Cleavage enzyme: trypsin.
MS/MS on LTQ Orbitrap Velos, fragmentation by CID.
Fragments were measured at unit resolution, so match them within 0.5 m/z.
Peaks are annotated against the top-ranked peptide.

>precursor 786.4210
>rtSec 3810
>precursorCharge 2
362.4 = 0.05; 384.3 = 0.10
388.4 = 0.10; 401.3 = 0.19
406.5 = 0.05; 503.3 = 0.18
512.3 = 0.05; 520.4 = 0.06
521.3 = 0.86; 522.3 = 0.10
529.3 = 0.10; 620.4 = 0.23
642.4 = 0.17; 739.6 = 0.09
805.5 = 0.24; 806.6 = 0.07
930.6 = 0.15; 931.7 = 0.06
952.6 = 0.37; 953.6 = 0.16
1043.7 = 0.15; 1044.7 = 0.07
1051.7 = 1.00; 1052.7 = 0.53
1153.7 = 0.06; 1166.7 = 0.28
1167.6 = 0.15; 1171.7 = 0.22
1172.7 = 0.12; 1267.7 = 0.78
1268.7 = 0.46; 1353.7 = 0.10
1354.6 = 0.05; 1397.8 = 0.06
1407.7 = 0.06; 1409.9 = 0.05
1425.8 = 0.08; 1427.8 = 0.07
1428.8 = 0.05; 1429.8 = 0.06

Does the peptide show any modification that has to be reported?
Yep: an iTRAQ 8-plex tag on the N-terminus.

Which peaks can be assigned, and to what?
{"401.3": "y3 +PER", "529.3": "y4 +Q", "642.4": "y5 +L", "805.5": "y6 +Y", "952.6": "y7 +F", "1051.7": "y8 +V", "1166.7": "y9 +D", "406.5": "b1 +[iTRAQ8plex]-T", "521.3": "b2 +D", "620.4": "b3 +V", "930.6": "b5 +FY", "1043.7": "b6 +L", "1171.7": "b7 +Q", "1397.8": "b9 +PE", "384.3": "y3-NH3", "512.3": "y4-NH3", "503.3": "b2-H2O", "1153.7": "b7-H2O", "739.6": "a4", "522.3": "b2 isotope", "806.6": "y6 isotope", "931.7": "b5 isotope", "953.6": "y7 isotope", "1044.7": "b6 isotope", "1052.7": "y8 isotope", "1167.6": "y9 isotope", "1172.7": "b7 isotope"}

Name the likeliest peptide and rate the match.
[iTRAQ8plex]-TDVFYLQPER
Estimated confidence: 99%